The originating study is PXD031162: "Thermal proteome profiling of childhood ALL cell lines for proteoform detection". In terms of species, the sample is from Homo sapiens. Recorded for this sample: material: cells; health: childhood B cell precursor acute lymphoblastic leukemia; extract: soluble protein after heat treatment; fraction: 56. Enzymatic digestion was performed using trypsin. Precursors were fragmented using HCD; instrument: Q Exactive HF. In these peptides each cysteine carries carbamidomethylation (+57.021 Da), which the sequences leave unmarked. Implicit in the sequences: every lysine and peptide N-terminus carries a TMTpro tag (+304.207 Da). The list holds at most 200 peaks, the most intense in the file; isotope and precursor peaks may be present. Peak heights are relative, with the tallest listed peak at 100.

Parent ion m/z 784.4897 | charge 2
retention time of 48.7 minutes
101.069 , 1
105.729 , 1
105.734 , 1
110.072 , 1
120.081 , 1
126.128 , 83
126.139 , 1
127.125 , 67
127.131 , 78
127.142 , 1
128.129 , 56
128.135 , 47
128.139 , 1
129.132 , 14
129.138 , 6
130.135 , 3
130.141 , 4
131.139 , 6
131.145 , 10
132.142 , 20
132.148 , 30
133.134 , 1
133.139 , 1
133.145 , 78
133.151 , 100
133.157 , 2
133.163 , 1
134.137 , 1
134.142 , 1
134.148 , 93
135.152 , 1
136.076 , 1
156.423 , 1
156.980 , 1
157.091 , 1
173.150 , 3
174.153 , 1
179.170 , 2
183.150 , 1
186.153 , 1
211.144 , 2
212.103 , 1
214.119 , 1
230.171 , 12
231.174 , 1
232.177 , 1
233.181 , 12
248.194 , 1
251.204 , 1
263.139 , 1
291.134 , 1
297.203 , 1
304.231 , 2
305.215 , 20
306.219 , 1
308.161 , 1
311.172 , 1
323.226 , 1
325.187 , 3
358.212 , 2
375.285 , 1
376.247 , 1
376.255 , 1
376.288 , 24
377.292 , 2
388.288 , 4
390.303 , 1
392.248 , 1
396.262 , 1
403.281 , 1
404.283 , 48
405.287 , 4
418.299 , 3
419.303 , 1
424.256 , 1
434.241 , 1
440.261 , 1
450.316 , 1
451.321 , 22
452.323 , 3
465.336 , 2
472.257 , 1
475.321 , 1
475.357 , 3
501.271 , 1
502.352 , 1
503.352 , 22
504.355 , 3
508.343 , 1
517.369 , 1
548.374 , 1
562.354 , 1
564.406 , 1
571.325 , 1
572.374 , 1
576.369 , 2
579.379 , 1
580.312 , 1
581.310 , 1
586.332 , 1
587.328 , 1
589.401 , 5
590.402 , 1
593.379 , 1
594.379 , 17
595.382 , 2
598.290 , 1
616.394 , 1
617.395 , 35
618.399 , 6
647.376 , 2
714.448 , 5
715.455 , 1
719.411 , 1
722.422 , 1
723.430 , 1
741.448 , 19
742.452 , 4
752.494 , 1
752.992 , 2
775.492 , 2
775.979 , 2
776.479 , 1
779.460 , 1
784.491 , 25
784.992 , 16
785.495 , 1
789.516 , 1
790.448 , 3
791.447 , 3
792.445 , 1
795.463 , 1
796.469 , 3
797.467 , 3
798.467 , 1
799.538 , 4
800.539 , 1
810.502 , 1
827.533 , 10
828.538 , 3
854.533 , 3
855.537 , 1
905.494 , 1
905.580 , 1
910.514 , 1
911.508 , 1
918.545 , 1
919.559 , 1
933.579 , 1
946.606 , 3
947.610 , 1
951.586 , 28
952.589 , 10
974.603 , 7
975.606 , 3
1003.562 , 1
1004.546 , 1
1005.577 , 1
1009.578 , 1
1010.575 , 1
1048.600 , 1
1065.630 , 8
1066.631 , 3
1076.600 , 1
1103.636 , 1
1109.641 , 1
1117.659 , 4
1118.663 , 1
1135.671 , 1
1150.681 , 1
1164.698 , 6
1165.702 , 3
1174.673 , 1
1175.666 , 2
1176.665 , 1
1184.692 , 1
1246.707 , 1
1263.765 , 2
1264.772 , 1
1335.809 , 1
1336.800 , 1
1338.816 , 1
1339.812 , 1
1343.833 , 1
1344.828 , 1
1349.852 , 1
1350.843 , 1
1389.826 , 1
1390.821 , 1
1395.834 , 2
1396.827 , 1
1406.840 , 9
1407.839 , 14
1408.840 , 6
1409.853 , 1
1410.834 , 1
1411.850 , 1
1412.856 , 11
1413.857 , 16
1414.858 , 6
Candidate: VVNPLFE(me)K (prob. 0.90)
Intensity explained: 85%
Backbone bonds with an ion: 7 of 7
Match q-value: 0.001
Protein match: Large ribosomal subunit protein eL8 (RPL7A, P62424)
Location: 27-34
Observed mass: 1566.965 Da
Order taken from the database: none
Ion assignments: 133.151 tag reporter | 134.148 tag reporter | 126.128 tag reporter | 127.131 tag reporter | 133.145 tag reporter | 127.125 tag reporter | 128.129 tag reporter | 404.283 b1 | 128.135 tag reporter | 617.395 b3 | 132.148 tag reporter | 951.586 y5 | 784.491 p 2+ | 376.288 a1 | 503.352 b2 | 451.321 y1 | 305.215 intact tag | 132.142 tag reporter | 741.448 y3 | 594.379 y2 | 784.992 p 2+ isotope | 129.132 tag reporter | 827.533 b5 | 952.589 y5 isotope | 131.145 tag reporter | 1065.630 y6 | 974.603 b6 | 131.139 tag reporter | 618.399 b3 isotope | 129.138 tag reporter | 1164.698 y7 | 714.448 b4 | 589.401 a3 | 405.287 b1 isotope | 742.452 y3 isotope | 799.538 a5 | 130.141 tag reporter | 1117.659 b7 | 1066.631 y6 isotope | 854.533 y4 | 828.538 b5 isotope | 504.355 b2 isotope | 1165.702 y7 isotope | 946.606 a6 | 130.135 tag reporter | 325.187 int NPL | 975.606 b6 isotope | 452.323 y1 isotope | 475.357 a2 | 595.382 y2 isotope | 211.144 int PL | 775.492 p-H2O 2+ | 133.157 tag reporter | 377.292 a1 isotope | 775.979 p-NH3 2+ | 358.212 int PLF | 576.369 y2-H2O | 1118.663 b7 isotope | 214.119 int VN | 183.150 int PL-CO | 947.610 a6 isotope | 120.081 imm. F | 785.495 p 2+ 2nd isotope | 306.219 intact tag isotope | 776.479 p-NH3 2+ isotope | 1048.600 y6-NH3 | 715.455 b4 isotope | 800.539 a5 isotope | 212.103 int NP | 933.579 y5-H2O | 311.172 int VNP | 472.257 int NPLF | 128.139 tag reporter | 501.271 int PLFE(me) | 810.502 b5-NH3 | 424.256 int VNPL | 855.537 y4 isotope | 263.139 int FE(me)-CO | 291.134 int FE(me) | 133.139 tag reporter | 590.402 a3 isotope | 135.152 tag reporter | 134.142 tag reporter